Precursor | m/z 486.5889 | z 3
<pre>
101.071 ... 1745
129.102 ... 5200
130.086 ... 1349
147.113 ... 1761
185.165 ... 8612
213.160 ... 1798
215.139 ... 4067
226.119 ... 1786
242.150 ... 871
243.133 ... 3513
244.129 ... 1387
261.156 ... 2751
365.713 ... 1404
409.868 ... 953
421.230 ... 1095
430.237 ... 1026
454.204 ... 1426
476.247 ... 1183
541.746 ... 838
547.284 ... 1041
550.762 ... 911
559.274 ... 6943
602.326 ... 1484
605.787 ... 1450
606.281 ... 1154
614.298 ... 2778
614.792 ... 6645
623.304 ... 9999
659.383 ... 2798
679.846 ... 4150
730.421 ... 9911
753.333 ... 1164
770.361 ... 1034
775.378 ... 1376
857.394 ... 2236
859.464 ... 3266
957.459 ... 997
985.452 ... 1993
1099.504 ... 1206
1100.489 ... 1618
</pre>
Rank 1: VLQGERPMASQNK, high
PTMs: none
Elemental formula: C60H104N20O20S
Monoisotopic mass: 1456.7456 Da
Precursor error: -0.5 ppm
Share of listed intensity explained: 57%
Backbone bonds with an ion: 8 of 12
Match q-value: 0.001
Protein: Chaperone protein DnaK (dnaK, D8DYF6)
Residues: 435-447
Cleavage: one end was not made by the enzyme
Labelled peaks:
623.304 → y11++
185.165 → a2
559.274 → y10++
614.792 → y11-NH3++
129.102 → y1-H2O
679.846 → y12++
614.298 → y11-H2O++
261.156 → y2
213.160 → b2
147.113 → y1
101.071 → immonium Q
244.129 → y2-NH3
775.378 → y7
130.086 → y1-NH3
476.247 → y4
547.284 → y5
550.762 → y10-NH3++
242.150 → internal LQ

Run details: The material is from Segatella baroniae B14. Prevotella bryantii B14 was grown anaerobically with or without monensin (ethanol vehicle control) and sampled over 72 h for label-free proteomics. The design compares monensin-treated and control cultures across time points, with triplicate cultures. The sample: strain: B14; material: cells; medium: M2-B. The protease here was trypsin. Instrument and fragmentation method: Q Exactive HF, HCD.